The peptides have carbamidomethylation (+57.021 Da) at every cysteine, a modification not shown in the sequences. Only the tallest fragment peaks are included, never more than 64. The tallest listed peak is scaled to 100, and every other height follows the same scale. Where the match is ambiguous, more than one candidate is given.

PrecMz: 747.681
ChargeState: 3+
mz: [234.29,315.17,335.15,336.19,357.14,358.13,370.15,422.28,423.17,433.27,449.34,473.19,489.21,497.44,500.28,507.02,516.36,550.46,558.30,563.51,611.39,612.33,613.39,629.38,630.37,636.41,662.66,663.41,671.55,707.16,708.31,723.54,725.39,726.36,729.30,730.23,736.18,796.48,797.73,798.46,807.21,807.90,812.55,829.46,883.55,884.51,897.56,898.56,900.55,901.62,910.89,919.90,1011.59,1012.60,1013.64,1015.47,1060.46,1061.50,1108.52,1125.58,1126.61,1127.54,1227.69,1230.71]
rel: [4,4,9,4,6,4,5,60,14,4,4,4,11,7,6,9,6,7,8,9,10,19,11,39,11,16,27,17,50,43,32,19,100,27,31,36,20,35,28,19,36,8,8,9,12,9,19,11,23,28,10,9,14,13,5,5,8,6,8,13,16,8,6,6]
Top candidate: ISNANEISAN[+0.9840]TNNTCTISTSK, 35% / ISNANEISANTN[+0.9840]NTCTISTSK, 35% / ISNANEISANTNN[+0.9840]TCTISTSK, 20%
These differ only in where the modification sits.
Measured neutral mass: 2240.021 Da
Matched peaks under the best match:
234.29 → y2
315.17 → b3
335.15 → y3
422.28 → y4
423.17 → y4 M+1
449.34 → y8^2+
500.28 → b5
563.51 → y10^2+
611.39 → b6-H2O
612.33 → b6-NH3
629.38 → b6
630.37 → b6 M+1
636.41 → y6
671.55 → y12^2+
707.16 → y13^2+
723.54 → b14^2+
725.39 → b7-NH3
726.36 → b7-NH3 M+1
796.48 → y7
807.21 → y15^2+
812.55 → b8-NH3
829.46 → b8
883.55 → b9-NH3
897.56 → y8
898.56 → y8 M+1
900.55 → b9
901.62 → b17-H2O^2+
910.89 → b17^2+
1011.59 → y9
1015.47 → b10
1125.58 → y10
1230.71 → b12

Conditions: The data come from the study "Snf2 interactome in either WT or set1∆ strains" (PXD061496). Sample source (organism): Saccharomyces cerevisiae. Recorded for this sample: material: Snf2-GFP affinity purification; extract: GFP nanobody pull-down, in-gel trypsin digest. Proteins were proteolysed with trypsin. Instrument | Orbitrap Fusion. Fragments were measured at unit resolution, so match them within 0.5 m/z.